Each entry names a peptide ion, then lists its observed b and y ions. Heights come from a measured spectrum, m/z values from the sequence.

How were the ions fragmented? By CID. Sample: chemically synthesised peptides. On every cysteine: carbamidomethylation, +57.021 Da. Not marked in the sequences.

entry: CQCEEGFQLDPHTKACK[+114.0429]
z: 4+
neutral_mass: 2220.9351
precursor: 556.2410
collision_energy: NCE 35
masses: [207.444, 211.097, 241.127, 261.156, 289.096, 310.663, 319.164, 357.506, 361.187, 395.201, 421.186, 429.716, 437.887, 449.127, 478.243, 486.910, 492.223, 505.917, 535.756, 548.931, 577.580, 578.170, 592.298, 601.259, 620.318, 645.289, 654.603, 656.327, 687.975, 707.212, 721.366, 729.862, 751.295, 758.372, 764.234, 801.819, 858.425, 865.867, 887.415, 901.385, 911.302, 955.478, 967.430, 1039.361, 1267.472]
heights: [1, 2, 5, 6, 3, 1, 8, 12, 2, 2, 2, 9, 22, 7, 94, 21, 6, 28, 54, 32, 12, 11, 82, 4, 4, 5, 6, 100, 16, 16, 13, 9, 8, 15, 57, 3, 1, 5, 1, 2, 9, 2, 1, 3, 1]
label: ["y4+++", "y2++", "y5+++", "y1+", "b2+", "y4++", "y7+++", "y8+++", "y5++", "y9+++", "y2+", "y6++", "y10+++", "b3+", "y7++", "y11+++", "y3+", "y12+++", "y8++", "y13+++", "b14+++", "b4+", "y9++", "b15+++", "y4+", "y15+++", "b16+++", "y10++", "y16+++", "b5+", "y5+", "y11++", "b12++", "y12++", "b6+", "b13++", "y6+", "b14++", "y14++", "b15++", "b7+", "y7+", "y15++", "b8+", "b10+"]

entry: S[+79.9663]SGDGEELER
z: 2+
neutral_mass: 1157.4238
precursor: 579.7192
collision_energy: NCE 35
masses: [175.119, 255.038, 304.162, 312.059, 338.169, 417.246, 424.193, 427.086, 452.704, 484.108, 496.220, 546.288, 613.150, 675.331, 732.352, 742.193, 847.379, 855.277, 904.401, 984.319]
heights: [19, 10, 41, 3, 4, 49, 3, 29, 9, 9, 9, 100, 15, 21, 80, 7, 17, 7, 38, 12]
label: ["y1+", "b2+", "y2+", "b3+", "y5++", "y3+", "y7++", "b4+", "y8++", "b5+", "y9++", "y4+", "b6+", "y5+", "y6+", "b7+", "y7+", "b8+", "y8+", "b9+"]

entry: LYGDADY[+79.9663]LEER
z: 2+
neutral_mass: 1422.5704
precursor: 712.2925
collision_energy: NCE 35
masses: [277.155, 304.162, 334.176, 433.204, 449.203, 488.195, 520.240, 546.288, 574.219, 635.267, 655.750, 789.318, 878.297, 904.345, 975.382, 991.381, 1090.409, 1120.423, 1147.430, 1249.466, 1310.494]
heights: [13, 9, 4, 8, 11, 5, 5, 13, 12, 7, 44, 20, 4, 31, 35, 3, 12, 7, 100, 3, 2]
label: ["b2+", "y2+", "b3+", "y3+", "b4+", "y7++", "b5+", "y4+", "y9++", "b6+", "y10++", "y5+", "b7+", "y6+", "y7+", "b8+", "y8+", "b9+", "y9+", "b10+", "y10+"]

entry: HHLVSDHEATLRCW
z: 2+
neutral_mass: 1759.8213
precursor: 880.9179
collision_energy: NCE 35
masses: [275.125, 388.209, 487.278, 521.229, 634.313, 637.783, 687.317, 689.337, 698.858, 735.361, 743.859, 778.873, 806.398, 812.388, 826.395, 935.440, 955.438, 1026.475, 1072.499, 1127.523, 1187.526, 1240.607, 1274.558, 1373.627, 1396.708, 1486.711, 1623.770]
heights: [11, 5, 9, 9, 8, 1, 3, 30, 12, 9, 7, 12, 18, 100, 8, 10, 9, 4, 70, 2, 8, 5, 30, 30, 2, 48, 1]
label: ["b2+", "b3+", "b4+", "y3+", "y4+", "y10++", "y11++", "b6+", "b12++", "y5+", "y12++", "b13++", "y6+", "y13++", "b7+", "y7+", "b8+", "b9+", "y8+", "b10+", "y9+", "b11+", "y10+", "y11+", "b12+", "y12+", "y13+"]

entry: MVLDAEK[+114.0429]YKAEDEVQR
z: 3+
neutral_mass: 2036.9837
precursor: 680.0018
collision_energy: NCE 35
masses: [231.116, 344.200, 402.246, 459.227, 487.749, 531.289, 569.280, 596.805, 632.324, 646.315, 659.307, 690.349, 754.871, 775.358, 790.389, 846.395, 847.903, 904.445, 953.979, 1064.508]
heights: [5, 2, 1, 1, 2, 3, 2, 5, 2, 3, 2, 4, 8, 2, 15, 8, 21, 100, 4, 2]
label: ["b2+", "b3+", "y3+", "b4+", "y8++", "y4+", "y9++", "b9++", "b10++", "y5+", "b6+", "y10++", "y11++", "y6+", "y12++", "y7+", "y13++", "y14++", "y15++", "b8+"]

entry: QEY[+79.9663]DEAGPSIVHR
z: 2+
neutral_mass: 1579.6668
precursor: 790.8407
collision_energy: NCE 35
masses: [258.108, 312.178, 354.711, 383.222, 411.246, 418.741, 483.262, 501.138, 524.330, 611.362, 616.165, 662.290, 703.785, 708.415, 726.811, 745.208, 765.437, 816.245, 836.474, 873.266, 965.516, 970.319, 1057.351, 1080.543, 1170.435, 1269.504, 1406.562]
heights: [3, 19, 9, 4, 53, 9, 14, 7, 12, 4, 15, 27, 13, 50, 82, 28, 100, 6, 30, 7, 27, 1, 2, 3, 4, 7, 2]
label: ["b2+", "y2+", "y6++", "y7++", "y3+", "y8++", "y9++", "b3+", "y4+", "y5+", "b4+", "y11++", "b12++", "y6+", "y12++", "b5+", "y7+", "b6+", "y8+", "b7+", "y9+", "b8+", "b9+", "y10+", "b10+", "b11+", "b12+"]